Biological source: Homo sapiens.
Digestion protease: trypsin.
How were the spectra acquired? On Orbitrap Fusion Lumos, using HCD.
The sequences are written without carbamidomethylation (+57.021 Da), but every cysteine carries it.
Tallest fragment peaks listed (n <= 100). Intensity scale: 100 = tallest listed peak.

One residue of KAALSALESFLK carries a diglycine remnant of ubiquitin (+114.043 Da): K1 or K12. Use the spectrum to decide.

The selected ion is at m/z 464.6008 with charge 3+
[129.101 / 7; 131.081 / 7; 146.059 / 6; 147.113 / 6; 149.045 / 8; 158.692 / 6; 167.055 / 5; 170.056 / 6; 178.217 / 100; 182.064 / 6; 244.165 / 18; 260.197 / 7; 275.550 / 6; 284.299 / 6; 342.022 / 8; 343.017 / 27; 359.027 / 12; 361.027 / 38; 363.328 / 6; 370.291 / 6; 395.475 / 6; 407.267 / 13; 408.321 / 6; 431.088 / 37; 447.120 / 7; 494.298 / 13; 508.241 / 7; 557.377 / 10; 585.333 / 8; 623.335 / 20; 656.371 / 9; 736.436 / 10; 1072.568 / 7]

Site assignment: K1 (K(+114.04)AALSALESFLK). Agreement with y3 at 407.267, y4 at 494.298 and y6 at 736.436 is found for K1 but not for K12.

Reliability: 0.99
Fragment annotation: {"129.101": "y1-H2O", "147.113": "y1", "260.197": "y2", "407.267": "y3", "494.298": "y4", "585.333": "b5", "623.335": "y5", "656.371": "b6", "736.436": "y6"}